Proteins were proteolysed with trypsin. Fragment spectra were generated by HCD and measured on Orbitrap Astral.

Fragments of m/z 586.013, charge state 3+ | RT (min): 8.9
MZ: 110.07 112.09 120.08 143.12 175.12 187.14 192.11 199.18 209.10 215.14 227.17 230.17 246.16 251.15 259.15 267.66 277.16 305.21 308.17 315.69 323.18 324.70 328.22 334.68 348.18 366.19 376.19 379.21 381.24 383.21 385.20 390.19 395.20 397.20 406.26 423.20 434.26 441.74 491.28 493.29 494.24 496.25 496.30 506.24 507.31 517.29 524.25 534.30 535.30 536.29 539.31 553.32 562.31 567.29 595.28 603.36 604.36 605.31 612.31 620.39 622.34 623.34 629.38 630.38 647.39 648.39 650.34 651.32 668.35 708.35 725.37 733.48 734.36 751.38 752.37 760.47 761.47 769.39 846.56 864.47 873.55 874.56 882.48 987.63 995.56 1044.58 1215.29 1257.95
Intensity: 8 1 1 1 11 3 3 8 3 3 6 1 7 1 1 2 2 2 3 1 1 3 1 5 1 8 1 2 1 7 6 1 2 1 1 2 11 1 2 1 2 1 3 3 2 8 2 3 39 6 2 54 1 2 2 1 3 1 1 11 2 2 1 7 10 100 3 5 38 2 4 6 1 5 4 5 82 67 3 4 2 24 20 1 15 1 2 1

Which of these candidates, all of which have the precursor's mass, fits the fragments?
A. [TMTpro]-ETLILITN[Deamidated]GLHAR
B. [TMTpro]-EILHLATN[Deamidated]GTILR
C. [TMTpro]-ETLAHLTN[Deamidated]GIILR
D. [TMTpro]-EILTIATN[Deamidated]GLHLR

It is A, [TMTpro]-ETLILITN[Deamidated]GLHAR. b and y ions that find a matching peak: 20 for A, 2 for B, 4 for C and 7 for D.

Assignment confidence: 99%
Labelled peaks: 648.39: b3 | 761.47: b4 | 769.39: y7 | 553.32: y5 | 535.30: b2 | 668.35: y6 | 874.56: b5 | 882.48: y8 | 995.56: y9 | 175.12: y1 | 434.26: b1 | 620.39: a3 | 366.19: y3-NH3 | 199.18: LI-CO internal | 517.29: b2-H2O | 110.07: Imm-H | 246.16: y2 | 630.38: b3-H2O | 383.21: y3 | 733.48: a4 | 385.20: y7(2+) | 536.29: y5-NH3 | 227.17: LI internal | 334.68: y6(2+) | 751.38: y7-H2O | 651.32: y6-NH3 | 864.47: y8-H2O | 752.37: y7-NH3 | 192.11: y3(2+) | 215.14: TL internal | 496.30: y4 | 209.10: HA internal | 187.14: TL-CO internal | 846.56: a5 | 308.17: GLH internal | 507.31: a2 | 423.20: N[Deamidated]GLH internal | 379.21: GLHA internal | 277.16: y5(2+) | 305.21: tag ion | 376.19: y7-H2O(2+) | 441.74: y8(2+) | 406.26: a1 | 328.22: TLI internal | 987.63: b6 | 251.15: LH internal | 112.09: Imm-R-NH3